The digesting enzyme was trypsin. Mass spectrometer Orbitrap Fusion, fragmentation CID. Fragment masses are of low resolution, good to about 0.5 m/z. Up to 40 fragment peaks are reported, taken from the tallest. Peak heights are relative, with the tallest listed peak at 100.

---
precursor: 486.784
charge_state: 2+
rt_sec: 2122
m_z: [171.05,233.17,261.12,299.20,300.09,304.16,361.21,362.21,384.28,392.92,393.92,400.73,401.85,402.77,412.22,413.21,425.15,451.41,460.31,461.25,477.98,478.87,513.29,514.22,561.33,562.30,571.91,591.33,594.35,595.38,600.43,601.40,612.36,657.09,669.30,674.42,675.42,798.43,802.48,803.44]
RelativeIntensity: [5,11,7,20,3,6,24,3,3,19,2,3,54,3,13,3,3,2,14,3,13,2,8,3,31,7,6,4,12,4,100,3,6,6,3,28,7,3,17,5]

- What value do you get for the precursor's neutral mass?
  971.553 Da, calculated as (m/z − 1.00728) × 2.

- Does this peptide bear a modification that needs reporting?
  No reportable modification.

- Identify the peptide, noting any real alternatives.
  1. AVQITVGER	very strong, 99%

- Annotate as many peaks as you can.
  171.05 → b2
299.20 → b3
304.16 → y2
361.21 → y3
362.21 → y3 isotope
384.28 → a4
392.92 → y7-H2O++
401.85 → y7++
412.22 → b4
413.21 → b4 isotope
460.31 → y4
461.25 → y4 isotope
477.98 → precursor-H2O++
513.29 → b5
514.22 → b5 isotope
561.33 → y5
562.30 → y5 isotope
594.35 → b6-H2O
612.36 → b6
669.30 → b7
674.42 → y6
675.42 → y6 isotope
798.43 → b8
802.48 → y7
803.44 → y7 isotope

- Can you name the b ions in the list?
  b2, b3, b4, b5, b6, b7 and b8.

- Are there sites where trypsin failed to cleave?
  No.

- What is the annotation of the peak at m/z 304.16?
  Ion: y2. m/z: 304.16. Corresponds to the last 2 residues (ER), charge 1+.

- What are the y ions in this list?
  y2, y3, y4, y5, y6 and y7.